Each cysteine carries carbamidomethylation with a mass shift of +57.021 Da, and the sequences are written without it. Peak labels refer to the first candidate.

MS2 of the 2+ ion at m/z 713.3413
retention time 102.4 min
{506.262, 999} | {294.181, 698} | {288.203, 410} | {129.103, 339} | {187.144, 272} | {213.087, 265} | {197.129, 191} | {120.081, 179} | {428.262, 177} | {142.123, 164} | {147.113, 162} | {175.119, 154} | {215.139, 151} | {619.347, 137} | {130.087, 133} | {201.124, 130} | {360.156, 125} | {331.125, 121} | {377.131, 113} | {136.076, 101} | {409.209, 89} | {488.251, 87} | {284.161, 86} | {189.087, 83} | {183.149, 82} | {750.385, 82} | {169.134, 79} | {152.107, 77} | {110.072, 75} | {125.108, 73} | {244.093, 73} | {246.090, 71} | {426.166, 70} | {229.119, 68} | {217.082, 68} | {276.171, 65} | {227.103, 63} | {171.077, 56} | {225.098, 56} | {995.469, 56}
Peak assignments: y1 (147.113); y2 (294.181); y3 (409.209); y4 (506.262); y5 (619.347); y6 (750.385); y8 (995.469); b2 (215.139); y1-H2O (129.103); y1-NH3 (130.087); y2-H2O (276.171); y4-H2O (488.251); b2-H2O (197.129); b3-H2O (284.161); a2 (187.144); TS-H2O internal (171.077); TS internal (189.087); PD internal (213.087); SE internal (217.082); EN internal (244.093); NM internal (246.090); SEN internal (331.125); PDF internal (360.156); NMM internal (377.131); immonium F (120.081)
Leading candidate: LTSENMMIPDFK (0.99)
Modifications: none; Molecular formula: C62H100N14O20S2; Calculated monoisotopic mass: 1424.6680 Da; Backbone bonds with an ion: 8 of 11; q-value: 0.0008; Protein's organism: Mus musculus; Measured neutral mass: 1424.668 Da

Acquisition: The sample comes from Mus musculus. Enzyme used for proteolysis: trypsin. MS2 spectra: HCD, acquired on Q Exactive HF.